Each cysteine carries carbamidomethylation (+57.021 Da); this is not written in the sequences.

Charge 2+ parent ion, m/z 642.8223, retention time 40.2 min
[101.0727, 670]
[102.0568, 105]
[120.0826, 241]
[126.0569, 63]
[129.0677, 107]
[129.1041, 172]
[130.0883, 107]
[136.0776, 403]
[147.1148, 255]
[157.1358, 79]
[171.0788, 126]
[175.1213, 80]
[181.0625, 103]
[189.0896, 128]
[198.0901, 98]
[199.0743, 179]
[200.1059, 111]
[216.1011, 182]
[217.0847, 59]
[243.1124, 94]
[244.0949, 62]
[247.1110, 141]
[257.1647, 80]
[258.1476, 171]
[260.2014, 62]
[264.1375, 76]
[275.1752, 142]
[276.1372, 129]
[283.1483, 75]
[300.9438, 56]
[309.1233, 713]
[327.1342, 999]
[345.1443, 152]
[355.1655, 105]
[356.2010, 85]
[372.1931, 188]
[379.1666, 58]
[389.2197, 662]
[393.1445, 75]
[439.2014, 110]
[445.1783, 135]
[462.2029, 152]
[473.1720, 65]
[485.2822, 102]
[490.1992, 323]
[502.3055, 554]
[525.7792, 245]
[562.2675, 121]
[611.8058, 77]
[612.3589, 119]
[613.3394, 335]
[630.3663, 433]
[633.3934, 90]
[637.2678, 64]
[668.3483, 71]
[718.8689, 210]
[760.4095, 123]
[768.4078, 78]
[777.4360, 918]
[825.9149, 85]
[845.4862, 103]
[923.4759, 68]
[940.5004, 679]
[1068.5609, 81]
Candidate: ESQYFQLNQK
Assignment confidence: high
Competing matches: n/a
PTMs: none
Formula: C57H85N15O19
Monoisotopic mass: 1283.6146 Da
Precursor mass error: +12.0 ppm
Bond coverage: 8 of 9
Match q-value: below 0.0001
Protein: Glucohydrolase (CKN69_04520, A0A7Z8D096)
Neutral mass: 1283.630 Da
Residues the ladder does not order: E1-S2
Ions assigned:
101.0727 Imm-Q
102.0568 a1
120.0826 Imm-F
129.1041 y1-18
130.0883 y1-17
136.0776 Imm-Y
147.1148 y1
189.0896 a2
198.0901 internal SQ-18
199.0743 b2-18
216.1011 internal SQ
217.0847 b2
243.1124 internal NQ
257.1647 y2-18
258.1476 y2-17
275.1752 y2
276.1372 internal FQ
327.1342 b3-18
345.1443 b3
372.1931 y3-17
379.1666 internal SQY
389.2197 y3
439.2014 internal QYF
485.2822 y4-17
490.1992 b4-18
502.3055 y4
613.3394 y5-17
630.3663 y5
637.2678 b5-18
760.4095 y6-17
777.4360 y6
923.4759 y7-17
940.5004 y7
1068.5609 y8

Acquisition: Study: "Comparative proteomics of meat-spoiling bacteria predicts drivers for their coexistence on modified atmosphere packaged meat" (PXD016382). Conditions of this sample: material: bacterial cells; medium: meat simulation medium; time: exponential growth phase. The peptides result from digestion with trypsin. Spectra were acquired by HCD fragmentation; the instrument was Q Exactive HF-X.